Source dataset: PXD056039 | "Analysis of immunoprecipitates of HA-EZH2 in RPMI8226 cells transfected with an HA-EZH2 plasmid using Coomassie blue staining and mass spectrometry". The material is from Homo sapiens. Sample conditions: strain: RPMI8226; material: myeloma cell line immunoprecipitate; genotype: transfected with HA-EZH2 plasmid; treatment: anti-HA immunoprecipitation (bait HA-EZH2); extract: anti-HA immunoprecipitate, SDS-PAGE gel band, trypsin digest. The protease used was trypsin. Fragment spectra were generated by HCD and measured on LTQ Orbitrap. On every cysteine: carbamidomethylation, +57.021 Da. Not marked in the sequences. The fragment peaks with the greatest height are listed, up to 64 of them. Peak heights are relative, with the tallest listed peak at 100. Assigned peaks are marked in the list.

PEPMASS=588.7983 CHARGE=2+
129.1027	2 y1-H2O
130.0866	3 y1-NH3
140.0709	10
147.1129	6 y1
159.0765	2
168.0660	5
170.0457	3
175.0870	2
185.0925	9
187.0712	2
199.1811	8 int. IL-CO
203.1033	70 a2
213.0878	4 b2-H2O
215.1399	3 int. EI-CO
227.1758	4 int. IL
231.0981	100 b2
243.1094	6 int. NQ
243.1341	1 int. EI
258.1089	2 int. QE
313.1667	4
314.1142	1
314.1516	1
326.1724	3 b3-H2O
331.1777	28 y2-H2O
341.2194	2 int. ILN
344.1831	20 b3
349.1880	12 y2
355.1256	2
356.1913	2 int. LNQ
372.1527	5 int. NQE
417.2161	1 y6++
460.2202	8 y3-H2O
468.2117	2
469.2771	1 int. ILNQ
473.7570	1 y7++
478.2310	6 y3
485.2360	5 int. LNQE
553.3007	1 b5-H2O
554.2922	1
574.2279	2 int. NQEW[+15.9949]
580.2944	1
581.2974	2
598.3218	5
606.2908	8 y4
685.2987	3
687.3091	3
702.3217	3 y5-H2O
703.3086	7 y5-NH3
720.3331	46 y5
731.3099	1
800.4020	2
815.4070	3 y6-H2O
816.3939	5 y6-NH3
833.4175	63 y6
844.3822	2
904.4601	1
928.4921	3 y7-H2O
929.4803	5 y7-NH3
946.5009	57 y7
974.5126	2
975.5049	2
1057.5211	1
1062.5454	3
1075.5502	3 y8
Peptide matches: {"TEILNQEW[+15.9949]K": "strong"}
Mods: oxidation on W8
Formula: C52H81N13O18
Calculated monoisotopic mass: 1175.5823 Da
Intensity explained: 88%
Bonds covered: 8 of 8
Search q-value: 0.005
Source protein: Histone-lysine N-methyltransferase EZH2 (EZH2, Q15910)
Position in protein: 53-61
Organism: Homo sapiens
Observed mass: 1175.582 Da